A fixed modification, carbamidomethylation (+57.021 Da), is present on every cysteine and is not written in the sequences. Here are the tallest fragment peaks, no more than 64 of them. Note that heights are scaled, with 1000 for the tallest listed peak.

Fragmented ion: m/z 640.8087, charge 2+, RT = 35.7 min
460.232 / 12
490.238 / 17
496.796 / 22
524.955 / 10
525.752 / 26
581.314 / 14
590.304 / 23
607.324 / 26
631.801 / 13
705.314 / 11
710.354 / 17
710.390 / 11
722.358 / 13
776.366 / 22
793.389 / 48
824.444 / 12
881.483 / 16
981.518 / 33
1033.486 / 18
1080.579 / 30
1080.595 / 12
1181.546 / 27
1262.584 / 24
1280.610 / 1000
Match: VMAWADEFRR
Confidence: 99%
PTMs: none; Calculated mass: 1279.6132 Da; Precursor error: -8.1 ppm; Explained intensity: 86%; Neutral mass: 1279.603 Da
Annotated peaks: y7++ (490.238) | y8++ (525.752) | y4-NH3 (590.304) | y4 (607.324) | prec-H2O++ (631.801) | y5-NH3 (705.314) | y5 (722.358) | y6-NH3 (776.366) | y6 (793.389) | y8-NH3 (1033.486) | y9 (1181.546) | prec (1280.610)

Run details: Peptides were generated by digestion with trypsin.